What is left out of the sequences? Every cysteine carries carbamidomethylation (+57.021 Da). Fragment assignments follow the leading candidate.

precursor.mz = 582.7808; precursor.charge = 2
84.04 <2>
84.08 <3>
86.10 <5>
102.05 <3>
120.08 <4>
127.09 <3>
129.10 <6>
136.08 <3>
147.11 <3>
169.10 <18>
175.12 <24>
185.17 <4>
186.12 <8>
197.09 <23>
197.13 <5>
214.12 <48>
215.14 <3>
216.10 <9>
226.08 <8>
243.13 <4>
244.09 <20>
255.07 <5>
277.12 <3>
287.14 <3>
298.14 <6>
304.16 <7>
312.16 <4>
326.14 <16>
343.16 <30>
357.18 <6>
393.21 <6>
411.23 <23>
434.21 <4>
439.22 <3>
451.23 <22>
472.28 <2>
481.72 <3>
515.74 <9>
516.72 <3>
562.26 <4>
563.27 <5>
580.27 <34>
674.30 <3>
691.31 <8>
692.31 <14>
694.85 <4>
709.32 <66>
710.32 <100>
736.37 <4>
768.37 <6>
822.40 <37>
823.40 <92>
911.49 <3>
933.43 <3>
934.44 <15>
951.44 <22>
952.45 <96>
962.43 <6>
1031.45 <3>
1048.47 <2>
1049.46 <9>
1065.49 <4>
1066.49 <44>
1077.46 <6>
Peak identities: 175.12 -> y1 +R; 304.16 -> y2 +E; 451.23 -> y3 +F; 580.27 -> y4 +E; 709.32 -> y5 +E; 822.40 -> y6 +L; 951.44 -> y7 +E; 1065.49 -> y8 +N; 214.12 -> b2 +VN; 343.16 -> b3 +E; 287.14 -> y2-NH3; 434.21 -> y3-NH3; 562.26 -> y4-H2O; 691.31 -> y5-H2O; 933.43 -> y7-H2O; 1048.47 -> y8-NH3; 197.09 -> b2-NH3; 326.14 -> b3-NH3; 439.22 -> b4-NH3; 186.12 -> a2; 357.18 -> NEL internal; 84.04 -> imm. E-H2O; 86.10 -> imm. L/I; 102.05 -> imm. E; 120.08 -> imm. F
Candidate peptides:
1. VNELEEFER (0.99)
Chemical formula: C50H77N13O19
Calculated monoisotopic mass: 1163.5459 Da
Error: +1.0 ppm
Cleavages seen: 8 of 8
From protein: Inactive ATP-dependent zinc metalloprotease FTSHI 4 (KIW84_051984, A0A9D4WMH4)
Protein positions: 86-94

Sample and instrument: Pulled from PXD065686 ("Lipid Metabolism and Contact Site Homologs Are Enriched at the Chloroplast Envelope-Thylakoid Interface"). The analysed material came from Lathyrus oleraceus. The sample: material: chloroplast membrane fraction; extract: sucrose gradient membrane fraction, in-gel tryptic digest. Proteins were subjected to digestion with trypsin. The mass spectrometer was Orbitrap Eclipse.